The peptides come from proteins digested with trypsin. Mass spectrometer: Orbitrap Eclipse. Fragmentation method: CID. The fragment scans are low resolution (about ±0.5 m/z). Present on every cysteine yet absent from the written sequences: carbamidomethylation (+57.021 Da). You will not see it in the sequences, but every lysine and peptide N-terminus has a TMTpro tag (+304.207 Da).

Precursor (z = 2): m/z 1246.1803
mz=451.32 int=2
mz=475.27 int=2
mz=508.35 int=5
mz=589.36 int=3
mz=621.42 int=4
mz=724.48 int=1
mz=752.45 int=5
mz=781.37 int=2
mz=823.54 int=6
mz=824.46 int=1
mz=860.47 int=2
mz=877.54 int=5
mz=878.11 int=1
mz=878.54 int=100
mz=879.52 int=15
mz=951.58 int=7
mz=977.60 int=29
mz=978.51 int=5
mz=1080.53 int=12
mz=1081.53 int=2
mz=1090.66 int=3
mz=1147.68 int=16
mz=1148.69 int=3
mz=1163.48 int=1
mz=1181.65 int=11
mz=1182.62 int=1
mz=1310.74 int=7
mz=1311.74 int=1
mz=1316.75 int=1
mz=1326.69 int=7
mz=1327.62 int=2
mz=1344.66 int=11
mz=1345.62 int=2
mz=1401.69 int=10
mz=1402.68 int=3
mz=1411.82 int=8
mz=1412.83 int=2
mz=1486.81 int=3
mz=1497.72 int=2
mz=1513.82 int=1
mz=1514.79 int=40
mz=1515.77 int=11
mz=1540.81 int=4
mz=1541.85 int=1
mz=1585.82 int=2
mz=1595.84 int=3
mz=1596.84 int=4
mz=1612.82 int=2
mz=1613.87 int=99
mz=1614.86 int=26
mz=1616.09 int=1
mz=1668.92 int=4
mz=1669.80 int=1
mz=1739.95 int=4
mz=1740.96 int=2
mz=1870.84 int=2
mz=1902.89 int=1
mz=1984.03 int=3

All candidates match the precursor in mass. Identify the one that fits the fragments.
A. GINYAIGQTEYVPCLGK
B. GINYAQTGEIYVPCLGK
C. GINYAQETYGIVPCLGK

GINYAQETYGIVPCLGK, listed as C. Totals of matched b and y ions: 18 for A, 19 for B and 27 for C.

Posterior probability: 99%
Ion assignments: 451.32 -> y1, 508.35 -> y2, 589.36 -> b3, 621.42 -> y3, 752.45 -> b4, 781.37 -> y4, 823.54 -> b5, 824.46 -> b5 isotope, 860.47 -> y5-H2O, 878.54 -> y5, 879.52 -> y5 isotope, 951.58 -> b6, 977.60 -> y6, 978.51 -> y6 isotope, 1080.53 -> b7, 1081.53 -> b7 isotope, 1090.66 -> y7, 1147.68 -> y8, 1148.69 -> y8 isotope, 1181.65 -> b8, 1182.62 -> b8 isotope, 1310.74 -> y9, 1311.74 -> y9 isotope, 1326.69 -> b9-H2O, 1344.66 -> b9, 1345.62 -> b9 isotope, 1401.69 -> b10, 1402.68 -> b10 isotope, 1411.82 -> y10, 1412.83 -> y10 isotope, 1486.81 -> a11, 1514.79 -> b11, 1515.77 -> b11 isotope, 1540.81 -> y11, 1541.85 -> y11 isotope, 1595.84 -> b12-H2O, 1596.84 -> b12-NH3, 1613.87 -> b12, 1614.86 -> b12 isotope, 1668.92 -> y12, 1669.80 -> y12 isotope, 1739.95 -> y13, 1740.96 -> y13 isotope, 1984.03 -> b15